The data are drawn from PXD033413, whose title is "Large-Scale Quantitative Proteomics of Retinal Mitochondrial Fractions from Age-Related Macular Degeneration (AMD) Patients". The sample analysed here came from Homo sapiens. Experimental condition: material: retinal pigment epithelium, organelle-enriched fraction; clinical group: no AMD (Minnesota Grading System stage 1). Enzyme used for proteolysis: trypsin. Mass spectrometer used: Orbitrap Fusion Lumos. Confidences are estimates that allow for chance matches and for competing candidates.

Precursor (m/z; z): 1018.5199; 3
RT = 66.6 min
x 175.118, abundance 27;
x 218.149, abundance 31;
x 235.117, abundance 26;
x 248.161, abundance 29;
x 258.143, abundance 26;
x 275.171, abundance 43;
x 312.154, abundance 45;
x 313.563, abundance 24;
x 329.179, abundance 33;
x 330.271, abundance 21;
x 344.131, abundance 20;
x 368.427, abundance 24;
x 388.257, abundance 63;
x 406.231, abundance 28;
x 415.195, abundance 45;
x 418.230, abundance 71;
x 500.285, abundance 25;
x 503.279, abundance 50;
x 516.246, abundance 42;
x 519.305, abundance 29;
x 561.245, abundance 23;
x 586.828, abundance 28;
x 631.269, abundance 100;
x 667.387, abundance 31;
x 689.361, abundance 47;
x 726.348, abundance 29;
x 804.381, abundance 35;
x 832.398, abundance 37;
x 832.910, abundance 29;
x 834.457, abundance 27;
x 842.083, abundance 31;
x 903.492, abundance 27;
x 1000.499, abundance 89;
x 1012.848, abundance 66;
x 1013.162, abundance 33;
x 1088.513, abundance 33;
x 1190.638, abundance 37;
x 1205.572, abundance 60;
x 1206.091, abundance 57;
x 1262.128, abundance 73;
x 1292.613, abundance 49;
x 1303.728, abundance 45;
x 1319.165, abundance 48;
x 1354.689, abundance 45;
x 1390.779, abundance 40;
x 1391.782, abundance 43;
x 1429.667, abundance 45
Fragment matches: [(218.149, "y2"), (329.179, "y3-H2O"), (418.230, "y4"), (586.828, "b12-H2O 2+"), (667.387, "b7"), (832.398, "y15 2+"), (1012.848, "prec-NH3 3+"), (1088.513, "y20-NH3 2+"), (1190.638, "b12"), (1205.572, "b23 2+"), (1262.128, "b24 2+"), (1292.613, "y12"), (1303.728, "b13"), (1390.779, "b14"), (1391.782, "b14 iso1"), (1429.667, "y13")]
Likeliest peptide: RGLPVGSPPESIISPHHTSEDSELIAEAK, very likely
Chemical formula: C132H213N37O46; Bond coverage: 10 of 28; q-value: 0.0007; Precursor neutral mass: 3052.538 Da